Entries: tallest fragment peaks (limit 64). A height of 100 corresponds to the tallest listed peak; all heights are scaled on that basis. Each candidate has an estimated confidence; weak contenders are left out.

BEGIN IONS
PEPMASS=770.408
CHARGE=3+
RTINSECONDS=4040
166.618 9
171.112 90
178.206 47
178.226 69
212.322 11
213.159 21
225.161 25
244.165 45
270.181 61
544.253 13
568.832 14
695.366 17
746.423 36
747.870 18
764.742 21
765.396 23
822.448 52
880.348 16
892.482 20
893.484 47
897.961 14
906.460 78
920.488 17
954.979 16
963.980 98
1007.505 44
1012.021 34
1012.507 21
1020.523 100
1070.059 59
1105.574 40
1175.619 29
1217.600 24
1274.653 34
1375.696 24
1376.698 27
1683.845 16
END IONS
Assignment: VAVLDGK(+114.04)HTGPITC(+57.02)LQFNPK
Assignment confidence: very high
Mods: a diglycine remnant of ubiquitin on K7 and carbamidomethylation on C14; Molecular formula: C102H165N29O30S; Monoisotopic mass: 2308.1998 Da; Bond coverage: 10 of 19; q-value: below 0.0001
Peak annotations: 171.112 -> b2; 213.159 -> internal VL; 244.165 -> y2; 270.181 -> b3; 746.423 -> y6; 747.870 -> y13-H2O^2; 764.742 -> precursor-NH3^3; 897.961 -> y15-NH3^2; 906.460 -> y7; 954.979 -> y16-H2O^2; 963.980 -> y16^2; 1007.505 -> y8; 1012.021 -> y17-NH3^2; 1020.523 -> y17^2; 1070.059 -> y18^2; 1105.574 -> y19^2; 1274.653 -> y11; 1375.696 -> y12; 1376.698 -> y12 iso1

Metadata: Source species: Homo sapiens. Sample conditions: strain: HEK293T; material: cells; genotype: mysterin wild type overexpression; extract: K-ε-GG ubiquitin remnant peptide enrichment. The sample was digested using trypsin. Acquired on Orbitrap Fusion Lumos with HCD.